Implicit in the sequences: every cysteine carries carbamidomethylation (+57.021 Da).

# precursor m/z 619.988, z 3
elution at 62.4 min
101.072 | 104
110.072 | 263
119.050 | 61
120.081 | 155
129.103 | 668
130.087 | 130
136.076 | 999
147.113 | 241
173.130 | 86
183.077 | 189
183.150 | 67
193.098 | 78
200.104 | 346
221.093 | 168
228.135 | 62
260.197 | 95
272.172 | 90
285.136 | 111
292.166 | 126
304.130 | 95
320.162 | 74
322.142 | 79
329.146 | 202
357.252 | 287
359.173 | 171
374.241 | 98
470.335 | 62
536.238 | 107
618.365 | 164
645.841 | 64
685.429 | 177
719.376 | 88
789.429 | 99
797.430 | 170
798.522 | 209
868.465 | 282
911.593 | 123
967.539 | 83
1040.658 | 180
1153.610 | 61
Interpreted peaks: 110.072 = imm(H) | 120.081 = imm(F) | 129.103 = y1-H2O | 130.087 = y1-NH3 | 136.076 = imm(Y) | 147.113 = y1 | 193.098 = a2 | 221.093 = b2 | 228.135 = internal-IN | 260.197 = y2 | 285.136 = internal-FH | 304.130 = b3-H2O | 322.142 = b3 | 359.173 = internal-NPF | 374.241 = y3 | 618.365 = y5 | 645.841 = y11++ | 719.376 = y12++ | 789.429 = y7 | 1153.610 = y10
Top hit: YGTVFHINHGNPFNLK
Conf.: secure, 99%
PTMs: none
Elemental formula: C87H124N24O22
Calculated mass: 1856.9322 Da
Explained intensity: 56%
Bonds covered: 10 of 15
Protein: Glycine N-acyltransferase (GLYAT, Q6IB77)
Location: 29-44
Precursor neutral mass: 1856.942 Da
Stretches of unproven order: Y1-G2, I7-H9, G10-N11, P12-F13

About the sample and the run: The sample was taken from Homo sapiens. Recorded for this sample: material: liver tissue; method: LC-MS/MS, Q Exactive HF. Note that fragmentation was by HCD.